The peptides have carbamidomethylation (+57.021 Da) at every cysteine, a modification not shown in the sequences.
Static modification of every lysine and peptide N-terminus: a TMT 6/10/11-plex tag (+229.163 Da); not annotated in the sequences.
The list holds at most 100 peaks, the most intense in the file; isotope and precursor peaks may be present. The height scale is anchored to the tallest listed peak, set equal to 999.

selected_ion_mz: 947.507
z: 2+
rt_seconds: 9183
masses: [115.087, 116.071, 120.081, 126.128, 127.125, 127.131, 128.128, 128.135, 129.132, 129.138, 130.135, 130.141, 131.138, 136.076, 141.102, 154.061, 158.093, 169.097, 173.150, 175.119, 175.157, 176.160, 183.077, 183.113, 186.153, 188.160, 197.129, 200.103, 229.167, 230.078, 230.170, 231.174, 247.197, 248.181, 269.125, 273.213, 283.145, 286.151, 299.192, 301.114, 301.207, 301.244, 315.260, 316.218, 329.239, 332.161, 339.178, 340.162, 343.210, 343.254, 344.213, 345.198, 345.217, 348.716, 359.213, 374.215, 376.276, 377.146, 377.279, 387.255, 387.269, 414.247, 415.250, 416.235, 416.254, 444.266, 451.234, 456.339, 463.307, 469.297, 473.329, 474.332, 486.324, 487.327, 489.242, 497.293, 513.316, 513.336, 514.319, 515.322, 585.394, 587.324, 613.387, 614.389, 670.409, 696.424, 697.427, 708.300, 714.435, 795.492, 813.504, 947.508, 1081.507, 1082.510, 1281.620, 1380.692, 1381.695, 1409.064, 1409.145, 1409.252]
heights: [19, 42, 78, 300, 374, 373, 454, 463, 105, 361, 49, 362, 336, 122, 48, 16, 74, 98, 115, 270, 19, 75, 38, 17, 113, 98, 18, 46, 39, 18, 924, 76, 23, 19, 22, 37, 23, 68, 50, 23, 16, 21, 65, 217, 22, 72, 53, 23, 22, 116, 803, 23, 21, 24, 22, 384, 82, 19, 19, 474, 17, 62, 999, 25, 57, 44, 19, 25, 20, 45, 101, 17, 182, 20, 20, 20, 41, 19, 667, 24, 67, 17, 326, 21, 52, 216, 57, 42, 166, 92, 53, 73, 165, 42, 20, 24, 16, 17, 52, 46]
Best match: NAVVTVPAYFNDAQR
Confidence: confident
Formula: C82[13C]4H133N22[15N]O25
Calculated monoisotopic mass: 1892.9948 Da
Share of listed intensity explained: 85%
Bonds covered: 9 of 14
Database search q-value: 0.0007
Observed mass: 1892.999 Da
Residues whose order the peaks leave open: P7-N11, A13-Q14
Ions assigned:
| m/z | ion |
|---|---|
| 415.250 | b2 |
| 230.170 | tag ion |
| 344.213 | b1 |
| 514.319 | b3 |
| 387.255 | a2 |
| 128.135 | tag reporter |
| 128.128 | tag reporter |
| 374.215 | y3 |
| 127.125 | tag reporter |
| 127.131 | tag reporter |
| 130.141 | tag reporter |
| 129.138 | tag reporter |
| 131.138 | tag reporter |
| 613.387 | b4 |
| 126.128 | tag reporter |
| 175.119 | y1 |
| 316.218 | a1 |
| 696.424 | b5-H2O |
| 486.324 | a3 |
| 714.435 | b5 |
| 1081.507 | y9 |
| 136.076 | imm. Y |
| 129.132 | tag reporter |
| 169.097 | internal-PA |
| 795.492 | b6-H2O |
| 120.081 | imm. F |
| 231.174 | tag ion isotope |
| 158.093 | y1-NH3 |
| 947.508 | p^2+ |
| 332.161 | internal-PAY |
| 286.151 | y2-NH3 |
| 585.394 | a4 |
| 416.254 | b2 isotope |
| 697.427 | b5-H2O isotope |
| 813.504 | b6 |
| 130.135 | tag reporter |
| 141.102 | internal-PA-CO |
| 200.103 | internal-AQ |
| 1082.510 | y9 isotope |
| 708.300 | internal-PAYFND |
| 515.322 | b3 isotope |
| 1380.692 | y12 |
| 301.114 | internal-NDA |
| 345.217 | b1 isotope |
| 614.389 | b4 isotope |
| 1281.620 | y11 |
| 487.327 | a3 isotope |
| 497.293 | b3-NH3 |
| 489.242 | y4 |
| 377.146 | internal-FND |
| 197.129 | internal-VP |
| 230.078 | internal-ND |
| 1381.695 | y12 isotope |

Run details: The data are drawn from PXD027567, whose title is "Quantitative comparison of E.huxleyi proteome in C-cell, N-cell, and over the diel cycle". Origin (species): Emiliania huxleyi. Peptides were generated by digestion with trypsin. Instrument used: Q Exactive HF. Fragmentation used: HCD.